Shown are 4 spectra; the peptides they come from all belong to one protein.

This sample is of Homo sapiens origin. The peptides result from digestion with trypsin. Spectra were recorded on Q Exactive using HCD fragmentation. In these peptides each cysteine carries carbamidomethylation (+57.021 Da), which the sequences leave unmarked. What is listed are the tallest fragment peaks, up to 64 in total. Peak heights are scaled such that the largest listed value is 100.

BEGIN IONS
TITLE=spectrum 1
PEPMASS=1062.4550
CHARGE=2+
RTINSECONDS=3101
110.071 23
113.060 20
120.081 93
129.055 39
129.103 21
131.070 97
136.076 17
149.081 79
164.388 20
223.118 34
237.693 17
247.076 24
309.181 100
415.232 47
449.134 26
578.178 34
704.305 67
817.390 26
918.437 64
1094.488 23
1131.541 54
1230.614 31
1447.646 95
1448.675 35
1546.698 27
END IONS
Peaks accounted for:
m/z 129.103: y1-H2O
m/z 247.076: b2
m/z 415.232: y4
m/z 449.134: b4
m/z 578.178: b5
m/z 704.305: y6
m/z 817.390: y7
m/z 918.437: y8
m/z 1131.541: y10
m/z 1230.614: y11
Likeliest peptide: DMSDEVGCVNVTLCEGPNK
Probability correct: 99%

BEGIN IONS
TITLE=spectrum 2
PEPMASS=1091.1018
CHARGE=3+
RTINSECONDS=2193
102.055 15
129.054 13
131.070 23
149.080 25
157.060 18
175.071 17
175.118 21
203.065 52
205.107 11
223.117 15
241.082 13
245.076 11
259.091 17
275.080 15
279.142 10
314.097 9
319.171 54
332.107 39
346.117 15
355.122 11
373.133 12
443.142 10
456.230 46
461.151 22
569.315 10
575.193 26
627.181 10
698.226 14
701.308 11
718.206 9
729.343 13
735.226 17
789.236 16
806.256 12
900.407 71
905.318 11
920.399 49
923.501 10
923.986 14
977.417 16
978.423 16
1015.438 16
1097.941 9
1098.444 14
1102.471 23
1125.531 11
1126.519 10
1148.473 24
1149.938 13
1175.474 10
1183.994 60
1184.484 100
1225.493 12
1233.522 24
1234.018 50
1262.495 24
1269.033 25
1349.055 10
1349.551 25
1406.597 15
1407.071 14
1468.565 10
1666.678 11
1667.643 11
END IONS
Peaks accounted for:
m/z 102.055: imm(E)
m/z 175.071: a2
m/z 175.118: y1
m/z 203.065: b2
m/z 241.082: internal EE-H2O
m/z 245.076: internal DE
m/z 259.091: internal EE
m/z 275.080: internal NC
m/z 314.097: b3-H2O
m/z 319.171: y3
m/z 332.107: b3
m/z 346.117: internal NCA
m/z 355.122: internal EEN-H2O
m/z 373.133: internal EEN
m/z 443.142: b4-H2O
m/z 456.230: y4
m/z 461.151: b4
m/z 569.315: y5
m/z 575.193: b5
m/z 718.206: b6-NH3
m/z 729.343: y6
m/z 735.226: b6
m/z 789.236: b7-NH3
m/z 806.256: b7
m/z 900.407: y8
m/z 905.318: b8
m/z 1015.438: y9
m/z 1097.941: y18^2
m/z 1098.444: y18^2 13C
m/z 1102.471: y10
m/z 1148.473: y19^2
m/z 1175.474: y20-NH3^2
m/z 1183.994: y20^2
m/z 1233.522: y21^2
m/z 1234.018: y21^2 13C
m/z 1262.495: y11
m/z 1269.033: y22^2
m/z 1349.055: y23^2
m/z 1349.551: y23^2 13C
m/z 1468.565: b25-NH3^2
m/z 1666.678: y14
Likeliest peptide: SDEENCAVATCRPDEFQCSDGNCIHGSR
Probability correct: 99%

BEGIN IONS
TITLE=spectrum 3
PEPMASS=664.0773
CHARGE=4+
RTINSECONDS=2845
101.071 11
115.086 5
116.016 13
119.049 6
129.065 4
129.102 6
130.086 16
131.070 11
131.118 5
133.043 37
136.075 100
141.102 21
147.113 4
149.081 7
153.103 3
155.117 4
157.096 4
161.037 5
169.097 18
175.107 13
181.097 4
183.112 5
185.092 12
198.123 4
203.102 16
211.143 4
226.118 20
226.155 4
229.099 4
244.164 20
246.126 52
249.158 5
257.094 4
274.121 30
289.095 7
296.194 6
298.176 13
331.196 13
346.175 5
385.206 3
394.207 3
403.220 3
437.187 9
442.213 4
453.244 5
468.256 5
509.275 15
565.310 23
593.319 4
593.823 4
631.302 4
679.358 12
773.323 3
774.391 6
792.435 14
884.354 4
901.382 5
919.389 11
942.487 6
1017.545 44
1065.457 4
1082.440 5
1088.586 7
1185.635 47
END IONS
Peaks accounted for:
m/z 101.071: imm(Q)
m/z 129.102: y1-H2O
m/z 130.086: y1-NH3
m/z 133.043: imm(C(cam))
m/z 136.075: imm(Y)
m/z 141.102: internal PA-CO
m/z 147.113: y1
m/z 157.096: y3-H2O^2
m/z 169.097: internal PA
m/z 175.107: a2
m/z 185.092: b2-H2O
m/z 203.102: b2
m/z 211.143: internal LP
m/z 226.118: y4-NH3^2
m/z 226.155: y2-H2O
m/z 244.164: y2
m/z 246.126: internal LC-CO
m/z 274.121: internal LC
m/z 289.095: internal CQ
m/z 298.176: b3-H2O
m/z 331.196: y3
m/z 385.206: b4-H2O
m/z 394.207: internal PAPQ
m/z 403.220: b4
m/z 437.187: internal YLC
m/z 442.213: internal CLPA
m/z 453.244: internal PQIN
m/z 468.256: y4
m/z 509.275: y9^2
m/z 565.310: y5
m/z 593.319: y11^2
m/z 593.823: y11^2 13C
m/z 631.302: b7
m/z 679.358: y6
m/z 773.323: b8-H2O
m/z 792.435: y7
m/z 901.382: b9-H2O
m/z 919.389: b9
m/z 1017.545: y9
m/z 1088.586: y10
m/z 1185.635: y11
Likeliest peptide: TTLSNGGCQYLCLPAPQINPHSPK
Probability correct: 99%

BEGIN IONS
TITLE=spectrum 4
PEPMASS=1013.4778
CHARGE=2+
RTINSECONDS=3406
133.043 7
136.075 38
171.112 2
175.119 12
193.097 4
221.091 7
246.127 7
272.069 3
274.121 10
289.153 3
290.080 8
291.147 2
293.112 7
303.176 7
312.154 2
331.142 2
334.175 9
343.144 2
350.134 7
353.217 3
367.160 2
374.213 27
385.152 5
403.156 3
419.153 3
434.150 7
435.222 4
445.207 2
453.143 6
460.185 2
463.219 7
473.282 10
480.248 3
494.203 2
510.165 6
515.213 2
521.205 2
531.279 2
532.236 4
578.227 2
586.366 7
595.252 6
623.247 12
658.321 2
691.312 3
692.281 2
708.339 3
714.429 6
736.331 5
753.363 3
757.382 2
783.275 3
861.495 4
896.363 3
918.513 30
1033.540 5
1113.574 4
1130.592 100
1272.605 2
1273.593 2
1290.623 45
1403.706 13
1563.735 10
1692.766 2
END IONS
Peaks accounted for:
m/z 133.043: imm(C(cam))
m/z 136.075: imm(Y)
m/z 171.112: b2
m/z 175.119: y1
m/z 193.097: internal GY-CO
m/z 221.091: internal GY
m/z 246.127: internal CL-CO
m/z 272.069: internal EC-H2O
m/z 274.121: internal CL
m/z 290.080: internal EC
m/z 293.112: internal YE
m/z 303.176: y2
m/z 334.175: b3
m/z 350.134: internal GYE
m/z 374.213: y3
m/z 434.150: internal CLC
m/z 435.222: a4
m/z 445.207: b4-H2O
m/z 453.143: internal YEC
m/z 463.219: b4
m/z 473.282: y4
m/z 510.165: internal GYEC
m/z 586.366: y5
m/z 595.252: a5
m/z 623.247: b5
m/z 658.321: internal PDGFQL
m/z 708.339: a6
m/z 714.429: y6
m/z 736.331: b6
m/z 861.495: y7
m/z 896.363: b7
m/z 918.513: y8
m/z 1033.540: y9
m/z 1113.574: y10-NH3
m/z 1130.592: y10
m/z 1272.605: y11-H2O
m/z 1273.593: y11-NH3
m/z 1290.623: y11
m/z 1403.706: y12
m/z 1563.735: y13
m/z 1692.766: y14
Likeliest peptide: IGYECLCPDGFQLVAQR
Probability correct: 99%

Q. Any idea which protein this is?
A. Low-density lipoprotein receptor (LDLR, P01130).

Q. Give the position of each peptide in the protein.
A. SDEENCAVATCRPDEFQCSDGNCIHGSR (226-253), DMSDEVGCVNVTLCEGPNK (263-281), IGYECLCPDGFQLVAQR (334-350), TTLSNGGCQYLCLPAPQINPHSPK (670-693).

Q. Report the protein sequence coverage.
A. The sequence coverage is 88 of 860 residues, equal to 10%.